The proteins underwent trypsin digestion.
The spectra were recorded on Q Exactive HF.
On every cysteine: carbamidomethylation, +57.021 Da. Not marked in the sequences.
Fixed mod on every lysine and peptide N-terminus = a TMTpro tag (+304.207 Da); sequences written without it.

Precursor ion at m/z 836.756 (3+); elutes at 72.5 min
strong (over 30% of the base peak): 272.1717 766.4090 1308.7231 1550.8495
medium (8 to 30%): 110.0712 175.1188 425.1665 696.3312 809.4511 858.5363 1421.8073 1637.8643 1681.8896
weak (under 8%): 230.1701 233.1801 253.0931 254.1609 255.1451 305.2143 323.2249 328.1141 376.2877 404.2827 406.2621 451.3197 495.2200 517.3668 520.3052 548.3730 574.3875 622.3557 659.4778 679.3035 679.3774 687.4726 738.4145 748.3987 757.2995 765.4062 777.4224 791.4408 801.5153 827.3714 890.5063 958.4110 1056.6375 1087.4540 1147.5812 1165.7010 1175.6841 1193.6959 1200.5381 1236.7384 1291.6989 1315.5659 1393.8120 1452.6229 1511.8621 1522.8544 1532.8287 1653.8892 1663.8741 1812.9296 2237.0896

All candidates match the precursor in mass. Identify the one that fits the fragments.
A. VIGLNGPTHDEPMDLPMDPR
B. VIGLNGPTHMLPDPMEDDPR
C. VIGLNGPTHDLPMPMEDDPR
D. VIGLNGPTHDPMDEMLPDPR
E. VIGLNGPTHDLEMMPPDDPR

The answer is E. A count of matched b and y ions gives 15 for A, 13 for B, 17 for C, 15 for D and 23 for E.

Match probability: 99%
Fragment ions:
110.07: immonium H
175.12: y1
253.09: int HD
254.16: y2-H2O
255.15: y2-NH3
272.17: y2
305.21: tag ion
328.11: int PDD
376.29: a1
404.28: b1
425.17: int PPDD
495.22: int HDLE
517.37: b2
574.39: b3
659.48: a4
679.30: y6-NH3
687.47: b4
696.33: y6
801.52: b5
827.37: y7
858.54: b6
958.41: y8
1056.64: b8
1087.45: y9
1165.70: a9
1175.68: b9-H2O
1193.70: b9
1200.54: y10
1291.70: b10-NH3
1308.72: b10
1315.57: y11
1393.81: a11
1421.81: b11
1452.62: y12
1522.85: a12
1532.83: b12-H2O
1550.85: b12
1653.89: a13
1663.87: b13-H2O
1681.89: b13
1812.93: b14
2237.09: b18